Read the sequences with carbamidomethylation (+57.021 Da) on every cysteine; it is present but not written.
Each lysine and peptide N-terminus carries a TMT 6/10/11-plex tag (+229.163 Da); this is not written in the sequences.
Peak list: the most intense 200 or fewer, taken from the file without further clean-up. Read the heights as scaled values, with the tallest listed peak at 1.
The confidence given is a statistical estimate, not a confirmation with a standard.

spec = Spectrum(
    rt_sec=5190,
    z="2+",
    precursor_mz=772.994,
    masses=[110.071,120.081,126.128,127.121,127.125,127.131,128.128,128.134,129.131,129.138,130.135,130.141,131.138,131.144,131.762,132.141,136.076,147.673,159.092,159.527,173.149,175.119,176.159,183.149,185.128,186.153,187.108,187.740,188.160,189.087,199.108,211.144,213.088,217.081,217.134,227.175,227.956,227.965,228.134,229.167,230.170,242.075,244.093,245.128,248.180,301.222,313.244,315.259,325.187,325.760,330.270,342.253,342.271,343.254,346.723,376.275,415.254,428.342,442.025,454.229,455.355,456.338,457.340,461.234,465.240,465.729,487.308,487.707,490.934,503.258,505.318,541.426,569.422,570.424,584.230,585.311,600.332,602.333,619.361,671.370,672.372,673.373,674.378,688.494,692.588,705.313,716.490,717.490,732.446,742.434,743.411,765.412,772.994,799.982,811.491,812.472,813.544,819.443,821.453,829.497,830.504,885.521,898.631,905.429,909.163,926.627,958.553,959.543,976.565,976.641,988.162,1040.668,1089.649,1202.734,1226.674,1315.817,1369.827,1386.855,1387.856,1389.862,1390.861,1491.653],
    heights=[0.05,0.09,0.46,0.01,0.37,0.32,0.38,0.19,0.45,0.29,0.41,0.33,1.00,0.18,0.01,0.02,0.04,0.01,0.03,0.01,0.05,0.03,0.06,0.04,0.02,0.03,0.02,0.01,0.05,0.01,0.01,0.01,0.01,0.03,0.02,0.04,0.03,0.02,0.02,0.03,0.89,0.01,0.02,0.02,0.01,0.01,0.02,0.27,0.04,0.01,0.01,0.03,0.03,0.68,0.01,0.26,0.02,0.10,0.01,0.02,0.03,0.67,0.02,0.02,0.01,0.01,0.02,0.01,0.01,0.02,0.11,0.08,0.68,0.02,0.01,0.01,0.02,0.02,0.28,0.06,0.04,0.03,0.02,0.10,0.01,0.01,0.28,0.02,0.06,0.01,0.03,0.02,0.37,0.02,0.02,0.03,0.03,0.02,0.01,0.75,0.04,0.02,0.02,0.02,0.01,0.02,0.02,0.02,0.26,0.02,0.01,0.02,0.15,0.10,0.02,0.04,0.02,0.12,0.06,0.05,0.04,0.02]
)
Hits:
- LILFPINEK | 99%
PTMs: only the fixed ones
Share of listed intensity explained: 87%
Cleavages seen: 8 of 8
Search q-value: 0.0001
Taxon: Drosophila melanogaster
Measured neutral mass: 1543.973 Da
Marked peaks: [(120.081, "imm(F)"), (126.128, "reporter ion"), (127.121, "reporter ion"), (127.125, "reporter ion"), (127.131, "reporter ion"), (128.128, "reporter ion"), (128.134, "reporter ion"), (129.131, "reporter ion"), (129.138, "reporter ion"), (130.135, "reporter ion"), (130.141, "reporter ion"), (131.138, "reporter ion"), (131.144, "reporter ion"), (132.141, "reporter ion iso1"), (183.149, "int. PI-CO"), (211.144, "int. PI"), (217.134, "int. FP-CO"), (227.175, "int. IL"), (228.134, "int. IN"), (230.170, "tag ion"), (244.093, "int. NE"), (245.128, "int. FP"), (315.259, "a1"), (325.187, "int. PIN"), (343.254, "b1"), (376.275, "y1"), (415.254, "y5++"), (428.342, "a2"), (454.229, "int. PINE"), (456.338, "b2"), (457.340, "b2 iso1"), (487.308, "y2-H2O"), (505.318, "y2"), (541.426, "a3"), (569.422, "b3"), (570.424, "b3 iso1"), (602.333, "y3-NH3"), (619.361, "y3"), (688.494, "a4"), (716.490, "b4"), (717.490, "b4 iso1"), (732.446, "y4"), (772.994, "p++"), (811.491, "y5-H2O"), (812.472, "y5-NH3"), (813.544, "b5"), (829.497, "y5"), (830.504, "y5 iso1"), (898.631, "a6"), (926.627, "b6"), (958.553, "y6-H2O"), (959.543, "y6-NH3"), (976.565, "y6"), (1040.668, "b7"), (1089.649, "y7"), (1202.734, "y8")]

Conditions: Sampled organism(s): Drosophila melanogaster. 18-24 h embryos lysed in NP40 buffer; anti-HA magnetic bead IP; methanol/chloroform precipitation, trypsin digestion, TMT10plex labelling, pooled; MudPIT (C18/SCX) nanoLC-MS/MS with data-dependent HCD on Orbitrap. Sample conditions: material: embryos; time: 18-24 h after egg laying; extract: anti-HA immunoprecipitation; mixed conditions: BRWD3-HA IP and Oregon-R control IP, 3 replicates each. The protein sample was treated with trypsin for digestion. Spectra were acquired by HCD fragmentation; the instrument was Orbitrap Fusion.